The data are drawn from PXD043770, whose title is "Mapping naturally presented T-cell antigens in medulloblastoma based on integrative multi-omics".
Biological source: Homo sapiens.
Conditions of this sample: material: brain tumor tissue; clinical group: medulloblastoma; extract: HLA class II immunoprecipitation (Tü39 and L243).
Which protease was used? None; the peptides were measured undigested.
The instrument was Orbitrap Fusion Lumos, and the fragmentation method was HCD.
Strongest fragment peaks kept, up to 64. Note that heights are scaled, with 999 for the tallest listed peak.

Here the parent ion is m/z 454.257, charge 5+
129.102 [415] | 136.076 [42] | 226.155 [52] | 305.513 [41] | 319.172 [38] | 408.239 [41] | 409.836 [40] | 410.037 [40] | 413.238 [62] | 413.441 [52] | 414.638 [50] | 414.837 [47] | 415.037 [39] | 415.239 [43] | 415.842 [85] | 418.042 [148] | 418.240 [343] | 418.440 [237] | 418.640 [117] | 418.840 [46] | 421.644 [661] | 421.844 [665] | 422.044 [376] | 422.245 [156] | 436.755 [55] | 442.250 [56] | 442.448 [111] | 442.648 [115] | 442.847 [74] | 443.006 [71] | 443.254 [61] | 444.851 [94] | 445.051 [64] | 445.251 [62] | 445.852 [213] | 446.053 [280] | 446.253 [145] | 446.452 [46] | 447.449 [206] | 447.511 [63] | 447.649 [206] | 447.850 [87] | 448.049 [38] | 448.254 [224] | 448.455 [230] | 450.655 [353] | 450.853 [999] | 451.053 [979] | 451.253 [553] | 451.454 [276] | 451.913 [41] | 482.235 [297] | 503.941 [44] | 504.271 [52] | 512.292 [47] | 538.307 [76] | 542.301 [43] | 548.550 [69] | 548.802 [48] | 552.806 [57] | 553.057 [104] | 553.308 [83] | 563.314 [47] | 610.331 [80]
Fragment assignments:
482.235,y4
610.331,y5
451.913,y12^3+
503.941,y13^3+
305.513,b8^3+
553.308,b15^3+
450.655,p-18^5+
450.853,p-17^5+
136.076,Imm-Y
451.053,p-17^5+ iso1
451.253,p-17^5+ iso2
451.454,p-17^5+ iso3
504.271,y13^3+ iso1
Likeliest peptide: RSRSASLRRSRSGSIKGSRY [about even]
Precursor neutral mass: 2266.249 Da